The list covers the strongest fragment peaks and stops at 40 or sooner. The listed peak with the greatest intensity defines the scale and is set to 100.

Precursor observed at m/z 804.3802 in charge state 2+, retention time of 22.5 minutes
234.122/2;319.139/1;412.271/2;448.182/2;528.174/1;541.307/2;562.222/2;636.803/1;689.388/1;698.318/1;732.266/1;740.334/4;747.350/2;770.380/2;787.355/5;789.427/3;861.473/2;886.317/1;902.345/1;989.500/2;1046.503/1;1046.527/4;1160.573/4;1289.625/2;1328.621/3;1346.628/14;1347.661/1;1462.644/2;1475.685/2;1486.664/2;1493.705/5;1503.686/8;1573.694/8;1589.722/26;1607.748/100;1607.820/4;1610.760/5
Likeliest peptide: NFGENGEATFEKHK (99%)
PTMs: none; Monoisotopic mass: 1606.7376 Da; Precursor error: +5.1 ppm; Backbone bonds with an ion: 9 of 13; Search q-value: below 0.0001; Protein match: DUF3276 family protein (D1631_17570, A0A3M7TJG7); Residues: 46-59; Precursor neutral mass: 1606.746 Da
Peak annotations:
- y3+, 412.271
- y4+, 541.307
- y6+, 789.427
- y8+, 989.500
- y9+, 1046.527
- y10+, 1160.573
- y11+, 1289.625
- y12+, 1346.628
- y13+, 1493.705
- y13++, 747.350
- b3+, 319.139
- b4+, 448.182
- b5+, 562.222
- y11-NH3++, 636.803
- y12-H2O+, 1328.621
- y13-H2O+, 1475.685
- a2+, 234.122
- p+, 1607.748

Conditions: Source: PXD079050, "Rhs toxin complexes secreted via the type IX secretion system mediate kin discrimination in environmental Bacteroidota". Derived from Chryseobacterium nematophagum. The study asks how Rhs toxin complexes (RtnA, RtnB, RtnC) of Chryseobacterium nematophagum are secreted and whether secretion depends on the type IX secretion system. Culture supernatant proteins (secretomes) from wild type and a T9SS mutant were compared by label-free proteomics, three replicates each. Conditions of this sample: material: culture supernatant (secreted proteins); genotype: wild type; time: overnight culture; extract: TCA precipitation. The proteins underwent trypsin digestion. Instrument | timsTOF HT.